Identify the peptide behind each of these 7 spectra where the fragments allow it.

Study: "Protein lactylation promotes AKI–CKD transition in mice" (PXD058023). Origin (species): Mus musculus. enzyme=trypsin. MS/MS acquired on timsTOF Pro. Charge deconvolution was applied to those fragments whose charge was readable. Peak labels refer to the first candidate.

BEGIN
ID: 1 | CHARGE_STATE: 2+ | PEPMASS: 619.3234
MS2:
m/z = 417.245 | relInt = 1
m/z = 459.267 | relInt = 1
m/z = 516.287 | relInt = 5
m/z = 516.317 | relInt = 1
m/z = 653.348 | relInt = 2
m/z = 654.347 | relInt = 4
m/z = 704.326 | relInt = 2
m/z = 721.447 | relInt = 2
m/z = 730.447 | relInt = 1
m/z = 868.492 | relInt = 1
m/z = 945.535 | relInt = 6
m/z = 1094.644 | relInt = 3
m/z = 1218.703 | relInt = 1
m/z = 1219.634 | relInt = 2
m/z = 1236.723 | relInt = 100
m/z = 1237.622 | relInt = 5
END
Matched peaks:
- 417.245: y3
- 516.317: y4
- 704.326: b5-H2O
- 730.447: y5
- 945.535: y7
Matches:
- EYSQK[hydroxyisobutyryl]VLER (weak)

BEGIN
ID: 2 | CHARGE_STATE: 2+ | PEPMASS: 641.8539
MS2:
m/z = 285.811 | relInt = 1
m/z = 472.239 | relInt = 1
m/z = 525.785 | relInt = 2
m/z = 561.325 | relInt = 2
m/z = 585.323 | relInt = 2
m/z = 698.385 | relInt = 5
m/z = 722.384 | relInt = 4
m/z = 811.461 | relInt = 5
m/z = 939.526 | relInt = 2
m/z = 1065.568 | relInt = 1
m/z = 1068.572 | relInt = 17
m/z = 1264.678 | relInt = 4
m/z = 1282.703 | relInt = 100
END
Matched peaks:
- 472.239: b4
- 525.785: y8-H2O^2
- 561.325: y4
- 585.323: b5
- 698.385: y5
- 722.384: b6
- 811.461: y6
- 939.526: y7
- 1065.568: b8
- 1068.572: y8
- 1282.703: precursor
Matches:
- TIEQIHK[hydroxyisobutyryl]EAK (strong)
Mods: hydroxyisobutyrylation on K7 | Chemical formula: C56H95N15O19 | Precursor error: +0.3 ppm

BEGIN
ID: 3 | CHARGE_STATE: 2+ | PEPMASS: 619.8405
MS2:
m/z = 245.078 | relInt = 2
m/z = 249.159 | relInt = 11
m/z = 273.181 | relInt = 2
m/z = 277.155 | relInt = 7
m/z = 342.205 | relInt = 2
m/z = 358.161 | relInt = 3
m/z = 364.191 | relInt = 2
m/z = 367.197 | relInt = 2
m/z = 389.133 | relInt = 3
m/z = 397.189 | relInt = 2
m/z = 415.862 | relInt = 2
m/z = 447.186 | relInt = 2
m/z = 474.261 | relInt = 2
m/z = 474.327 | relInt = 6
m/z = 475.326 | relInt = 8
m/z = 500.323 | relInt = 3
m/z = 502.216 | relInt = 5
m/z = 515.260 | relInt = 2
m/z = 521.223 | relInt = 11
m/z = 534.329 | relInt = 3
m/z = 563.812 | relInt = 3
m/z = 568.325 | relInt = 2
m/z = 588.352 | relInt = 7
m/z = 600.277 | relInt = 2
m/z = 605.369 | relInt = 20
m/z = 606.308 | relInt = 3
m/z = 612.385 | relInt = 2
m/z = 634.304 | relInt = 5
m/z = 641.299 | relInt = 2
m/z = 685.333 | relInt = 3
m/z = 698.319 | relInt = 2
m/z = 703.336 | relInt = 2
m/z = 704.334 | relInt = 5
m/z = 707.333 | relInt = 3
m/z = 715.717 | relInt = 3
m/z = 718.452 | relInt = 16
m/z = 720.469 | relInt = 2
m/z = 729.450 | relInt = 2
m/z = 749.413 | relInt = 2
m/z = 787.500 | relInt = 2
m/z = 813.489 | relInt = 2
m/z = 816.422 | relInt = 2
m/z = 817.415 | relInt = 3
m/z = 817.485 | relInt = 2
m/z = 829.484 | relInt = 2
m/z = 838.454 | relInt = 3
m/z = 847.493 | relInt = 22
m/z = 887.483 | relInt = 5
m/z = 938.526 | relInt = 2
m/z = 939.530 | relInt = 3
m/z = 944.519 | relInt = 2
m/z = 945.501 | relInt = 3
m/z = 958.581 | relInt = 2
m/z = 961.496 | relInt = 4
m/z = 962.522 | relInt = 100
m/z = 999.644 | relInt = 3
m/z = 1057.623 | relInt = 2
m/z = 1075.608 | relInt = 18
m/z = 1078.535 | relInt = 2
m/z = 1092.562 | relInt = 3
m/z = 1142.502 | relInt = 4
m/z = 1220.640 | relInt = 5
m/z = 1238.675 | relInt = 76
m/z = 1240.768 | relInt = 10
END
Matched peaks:
- 245.078: int(DE)
- 249.159: a2
- 277.155: b2
- 358.161: int(LDE)
- 364.191: a3
- 474.327: y3
- 521.223: b4
- 605.369: y4
- 606.308: a5
- 634.304: b5
- 718.452: y5
- 829.484: y6-H2O
- 847.493: y6
- 944.519: y7-H2O
- 945.501: y7-NH3
- 962.522: y7
- 1075.608: y8
- 1092.562: b8
- 1238.675: precursor
Matches:
- YLDELMK[hydroxyisobutyryl]LK (strong)
Mods: hydroxyisobutyrylation on K7 | Chemical formula: C57H95N11O17S | Precursor error: +2.9 ppm

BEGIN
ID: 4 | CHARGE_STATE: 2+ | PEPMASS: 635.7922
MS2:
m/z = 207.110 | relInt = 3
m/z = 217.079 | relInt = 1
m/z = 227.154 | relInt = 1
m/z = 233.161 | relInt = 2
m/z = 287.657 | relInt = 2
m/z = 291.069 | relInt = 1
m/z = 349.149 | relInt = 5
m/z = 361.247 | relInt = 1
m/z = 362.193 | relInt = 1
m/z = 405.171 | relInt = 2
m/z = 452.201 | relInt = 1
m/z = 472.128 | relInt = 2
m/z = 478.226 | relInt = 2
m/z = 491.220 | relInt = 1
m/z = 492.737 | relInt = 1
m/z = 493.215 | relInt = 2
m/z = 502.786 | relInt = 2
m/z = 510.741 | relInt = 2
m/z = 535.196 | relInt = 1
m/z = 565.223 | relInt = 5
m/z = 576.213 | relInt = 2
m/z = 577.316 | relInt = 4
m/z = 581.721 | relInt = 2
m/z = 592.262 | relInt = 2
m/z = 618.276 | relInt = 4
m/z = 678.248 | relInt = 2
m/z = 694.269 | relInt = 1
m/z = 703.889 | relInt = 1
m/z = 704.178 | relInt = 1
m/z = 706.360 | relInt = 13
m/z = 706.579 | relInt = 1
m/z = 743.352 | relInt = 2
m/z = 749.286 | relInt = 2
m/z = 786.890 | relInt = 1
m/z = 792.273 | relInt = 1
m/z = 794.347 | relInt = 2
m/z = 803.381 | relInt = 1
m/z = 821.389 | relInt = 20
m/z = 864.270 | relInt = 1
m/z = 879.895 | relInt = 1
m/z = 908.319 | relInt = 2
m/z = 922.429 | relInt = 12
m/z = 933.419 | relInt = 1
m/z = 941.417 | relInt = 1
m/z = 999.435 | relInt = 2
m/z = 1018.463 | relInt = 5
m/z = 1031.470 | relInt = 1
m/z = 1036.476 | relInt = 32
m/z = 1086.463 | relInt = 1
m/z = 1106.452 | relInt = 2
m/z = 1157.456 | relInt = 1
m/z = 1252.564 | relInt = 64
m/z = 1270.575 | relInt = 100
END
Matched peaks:
- 207.110: a2
- 349.149: b3
- 361.247: y2
- 565.223: b5
- 577.316: y4
- 694.269: b6
- 706.360: y5
- 792.273: b7-NH3
- 803.381: y6-H2O
- 821.389: y6
- 922.429: y7
- 1018.463: y8-H2O
- 1036.476: y8
- 1106.452: b9-H2O
- 1270.575: precursor
Matches:
- SFNTDEDTK[hydroxyisobutyryl]K (strong)
- SFNTDEDTKK[hydroxyisobutyryl] (very weak)
Mods: hydroxyisobutyrylation on K9 | Chemical formula: C53H83N13O23 | Precursor error: -2.1 ppm

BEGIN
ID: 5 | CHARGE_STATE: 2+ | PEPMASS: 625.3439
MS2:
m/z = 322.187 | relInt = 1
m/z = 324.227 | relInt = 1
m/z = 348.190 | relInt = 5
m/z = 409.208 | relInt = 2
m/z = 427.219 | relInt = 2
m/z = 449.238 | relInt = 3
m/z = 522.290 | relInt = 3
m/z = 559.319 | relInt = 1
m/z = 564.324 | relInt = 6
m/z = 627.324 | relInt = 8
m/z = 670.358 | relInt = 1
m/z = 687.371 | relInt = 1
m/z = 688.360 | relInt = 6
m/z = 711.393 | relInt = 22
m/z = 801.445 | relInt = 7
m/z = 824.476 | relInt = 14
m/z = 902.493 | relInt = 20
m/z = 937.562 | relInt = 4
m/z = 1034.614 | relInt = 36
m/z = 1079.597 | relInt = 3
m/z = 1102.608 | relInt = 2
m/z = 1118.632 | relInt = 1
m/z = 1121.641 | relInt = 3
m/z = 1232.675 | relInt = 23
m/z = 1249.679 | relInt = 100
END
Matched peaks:
- 348.190: b2
- 449.238: b3
- 559.319: y5
- 688.360: y6
- 801.445: y7
- 902.493: y8
- 1102.608: y9
- 1249.679: precursor
Matches:
- FK[Lactyl]TIEEVVGR (strong)
Mods: lactylation on K2 | Chemical formula: C56H92N14O18 | Precursor error: +1.5 ppm

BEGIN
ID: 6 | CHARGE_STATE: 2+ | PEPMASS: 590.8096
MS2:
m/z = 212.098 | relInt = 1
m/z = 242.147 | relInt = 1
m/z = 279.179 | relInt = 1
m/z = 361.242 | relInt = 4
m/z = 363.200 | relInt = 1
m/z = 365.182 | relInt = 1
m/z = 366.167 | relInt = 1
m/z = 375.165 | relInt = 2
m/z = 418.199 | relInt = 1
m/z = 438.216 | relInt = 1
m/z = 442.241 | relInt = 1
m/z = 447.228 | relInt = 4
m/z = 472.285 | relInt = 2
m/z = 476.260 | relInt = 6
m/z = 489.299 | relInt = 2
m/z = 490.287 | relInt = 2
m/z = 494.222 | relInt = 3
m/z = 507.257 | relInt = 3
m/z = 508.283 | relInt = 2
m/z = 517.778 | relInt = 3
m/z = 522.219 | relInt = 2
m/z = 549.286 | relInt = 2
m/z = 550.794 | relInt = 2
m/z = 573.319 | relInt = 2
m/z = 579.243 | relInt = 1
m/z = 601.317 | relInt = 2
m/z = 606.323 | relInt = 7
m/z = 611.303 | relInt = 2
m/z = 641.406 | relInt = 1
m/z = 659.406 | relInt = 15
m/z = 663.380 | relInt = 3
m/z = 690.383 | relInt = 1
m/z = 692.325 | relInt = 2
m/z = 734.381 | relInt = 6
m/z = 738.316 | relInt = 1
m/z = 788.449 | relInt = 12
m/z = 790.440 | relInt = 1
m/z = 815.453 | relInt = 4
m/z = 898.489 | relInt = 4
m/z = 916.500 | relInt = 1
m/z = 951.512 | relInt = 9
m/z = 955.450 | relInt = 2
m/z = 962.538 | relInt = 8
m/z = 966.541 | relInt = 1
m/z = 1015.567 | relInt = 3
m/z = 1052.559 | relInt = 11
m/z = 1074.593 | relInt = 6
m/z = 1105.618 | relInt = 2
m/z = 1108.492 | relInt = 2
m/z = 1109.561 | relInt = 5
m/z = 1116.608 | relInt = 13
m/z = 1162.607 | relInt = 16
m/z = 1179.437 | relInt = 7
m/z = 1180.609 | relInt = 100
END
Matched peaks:
- 361.242: y2
- 375.165: b4-H2O
- 476.260: y7^2
- 489.299: y3
- 494.222: a5
- 517.778: y8-H2O^2
- 522.219: b5
- 579.243: b6
- 659.406: y5
- 692.325: b7
- 788.449: y6
- 951.512: y7
- 1052.559: y8
Matches:
- GATYEGIQK[hydroxyisobutyryl]K (strong)
Mods: hydroxyisobutyrylation on K9 | Chemical formula: C52H85N13O18 | Precursor error: -7.5 ppm

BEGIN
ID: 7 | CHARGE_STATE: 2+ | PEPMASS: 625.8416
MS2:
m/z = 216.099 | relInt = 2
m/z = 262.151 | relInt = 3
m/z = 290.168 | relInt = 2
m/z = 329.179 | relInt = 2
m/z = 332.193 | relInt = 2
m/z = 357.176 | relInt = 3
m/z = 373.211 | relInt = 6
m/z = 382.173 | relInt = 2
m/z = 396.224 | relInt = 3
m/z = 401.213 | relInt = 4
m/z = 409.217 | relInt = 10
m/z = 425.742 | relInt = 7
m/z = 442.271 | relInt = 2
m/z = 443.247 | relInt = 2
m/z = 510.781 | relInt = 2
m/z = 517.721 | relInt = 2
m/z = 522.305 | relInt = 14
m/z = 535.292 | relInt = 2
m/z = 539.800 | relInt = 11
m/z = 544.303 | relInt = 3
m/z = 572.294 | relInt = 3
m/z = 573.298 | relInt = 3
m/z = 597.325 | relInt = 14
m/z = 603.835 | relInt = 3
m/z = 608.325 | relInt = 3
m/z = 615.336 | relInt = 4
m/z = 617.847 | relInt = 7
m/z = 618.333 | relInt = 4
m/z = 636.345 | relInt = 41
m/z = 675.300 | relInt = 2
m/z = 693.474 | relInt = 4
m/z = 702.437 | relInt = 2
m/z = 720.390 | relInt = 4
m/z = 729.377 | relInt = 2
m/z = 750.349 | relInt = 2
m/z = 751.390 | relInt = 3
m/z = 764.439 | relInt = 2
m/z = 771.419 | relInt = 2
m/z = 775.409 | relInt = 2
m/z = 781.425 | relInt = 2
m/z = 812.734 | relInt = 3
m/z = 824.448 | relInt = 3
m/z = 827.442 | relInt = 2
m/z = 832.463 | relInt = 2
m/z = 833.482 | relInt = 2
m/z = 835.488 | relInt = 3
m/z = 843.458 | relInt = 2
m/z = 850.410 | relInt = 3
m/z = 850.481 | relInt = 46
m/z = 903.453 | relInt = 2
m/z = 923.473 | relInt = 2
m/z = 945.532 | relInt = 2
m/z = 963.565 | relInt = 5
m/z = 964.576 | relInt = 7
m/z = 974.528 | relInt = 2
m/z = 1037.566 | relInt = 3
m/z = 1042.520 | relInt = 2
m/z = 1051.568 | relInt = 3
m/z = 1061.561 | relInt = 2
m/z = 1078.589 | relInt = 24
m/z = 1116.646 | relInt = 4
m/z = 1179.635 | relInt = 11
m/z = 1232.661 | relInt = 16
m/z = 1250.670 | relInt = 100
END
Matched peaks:
- 262.151: y2
- 409.217: y3
- 425.742: y6^2
- 443.247: int(DLK[hydroxyisobutyryl])
- 522.305: y4
- 539.800: y8^2
- 597.325: b5-H2O
- 615.336: b5
- 618.333: y5-H2O
- 636.345: y5
- 729.377: b6
- 824.448: b7-H2O
- 832.463: y6-H2O
- 850.481: y6
- 963.565: y7
- 1061.561: y8-NH3
- 1078.589: y8
- 1179.635: y9
- 1250.670: precursor
Matches:
- ATDLK[hydroxyisobutyryl]NLFSR (strong)
Mods: hydroxyisobutyrylation on K5 | Chemical formula: C55H91N15O18 | Precursor error: +1.6 ppm